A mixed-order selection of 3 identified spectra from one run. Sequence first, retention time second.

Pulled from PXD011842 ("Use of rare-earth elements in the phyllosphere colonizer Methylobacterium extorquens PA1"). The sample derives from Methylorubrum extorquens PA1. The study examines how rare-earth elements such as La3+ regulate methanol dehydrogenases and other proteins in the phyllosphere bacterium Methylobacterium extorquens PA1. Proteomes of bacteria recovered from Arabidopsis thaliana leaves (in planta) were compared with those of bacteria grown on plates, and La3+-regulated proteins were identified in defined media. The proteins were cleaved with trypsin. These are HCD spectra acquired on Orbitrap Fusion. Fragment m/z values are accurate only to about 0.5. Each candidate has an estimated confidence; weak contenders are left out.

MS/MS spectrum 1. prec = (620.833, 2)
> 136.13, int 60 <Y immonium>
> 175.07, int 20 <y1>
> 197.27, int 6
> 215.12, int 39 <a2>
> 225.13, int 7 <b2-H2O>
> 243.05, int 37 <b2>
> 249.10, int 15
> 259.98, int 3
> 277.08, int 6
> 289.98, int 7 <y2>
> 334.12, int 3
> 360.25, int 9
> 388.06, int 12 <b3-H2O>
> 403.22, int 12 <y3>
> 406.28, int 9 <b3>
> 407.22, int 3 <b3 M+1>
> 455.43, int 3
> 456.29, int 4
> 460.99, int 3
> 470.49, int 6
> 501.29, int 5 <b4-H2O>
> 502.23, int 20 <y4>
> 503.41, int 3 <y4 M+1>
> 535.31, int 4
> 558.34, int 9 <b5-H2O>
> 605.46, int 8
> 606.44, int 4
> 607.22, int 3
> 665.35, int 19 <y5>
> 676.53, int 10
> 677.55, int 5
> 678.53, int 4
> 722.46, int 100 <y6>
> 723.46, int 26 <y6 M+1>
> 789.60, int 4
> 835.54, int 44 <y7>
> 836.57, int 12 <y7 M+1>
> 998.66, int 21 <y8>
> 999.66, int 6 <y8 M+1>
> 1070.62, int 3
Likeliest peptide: ELYLGYVLDR
Probability: 0.99
RT: 76.9 min

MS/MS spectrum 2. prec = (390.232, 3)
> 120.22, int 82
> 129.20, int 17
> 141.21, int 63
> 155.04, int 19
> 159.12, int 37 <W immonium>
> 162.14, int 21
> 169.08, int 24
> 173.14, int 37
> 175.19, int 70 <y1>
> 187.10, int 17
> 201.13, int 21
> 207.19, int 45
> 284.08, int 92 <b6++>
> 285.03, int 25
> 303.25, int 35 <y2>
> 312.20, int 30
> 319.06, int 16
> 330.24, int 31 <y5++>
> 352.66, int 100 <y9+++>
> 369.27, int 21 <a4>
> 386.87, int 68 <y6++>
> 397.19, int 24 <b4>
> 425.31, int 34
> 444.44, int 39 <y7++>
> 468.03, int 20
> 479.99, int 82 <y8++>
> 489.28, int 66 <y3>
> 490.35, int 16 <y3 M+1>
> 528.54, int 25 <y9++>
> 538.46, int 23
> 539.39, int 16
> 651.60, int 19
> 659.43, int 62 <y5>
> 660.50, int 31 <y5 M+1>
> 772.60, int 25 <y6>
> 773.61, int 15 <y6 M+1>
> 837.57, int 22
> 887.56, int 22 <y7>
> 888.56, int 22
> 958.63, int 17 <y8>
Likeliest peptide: LPADLGLWKR
Probability: 0.99
RT: 55.3 min

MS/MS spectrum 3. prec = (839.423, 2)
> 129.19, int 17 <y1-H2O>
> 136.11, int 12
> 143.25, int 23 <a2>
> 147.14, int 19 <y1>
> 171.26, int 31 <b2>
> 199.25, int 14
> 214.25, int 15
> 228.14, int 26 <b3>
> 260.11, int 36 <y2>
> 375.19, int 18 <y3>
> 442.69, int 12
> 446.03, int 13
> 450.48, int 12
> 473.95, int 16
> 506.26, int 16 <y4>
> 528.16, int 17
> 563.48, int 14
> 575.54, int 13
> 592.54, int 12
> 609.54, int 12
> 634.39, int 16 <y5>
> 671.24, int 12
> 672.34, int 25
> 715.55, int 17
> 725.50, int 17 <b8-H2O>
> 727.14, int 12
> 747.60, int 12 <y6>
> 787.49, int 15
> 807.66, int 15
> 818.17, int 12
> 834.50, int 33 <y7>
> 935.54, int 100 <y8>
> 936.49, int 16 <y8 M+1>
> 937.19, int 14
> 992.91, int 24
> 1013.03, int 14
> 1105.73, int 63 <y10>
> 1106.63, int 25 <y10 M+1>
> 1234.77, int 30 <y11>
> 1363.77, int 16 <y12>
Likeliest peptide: VAGSEEGITSLQMDIK
Probability: 0.99
RT: 63.6 min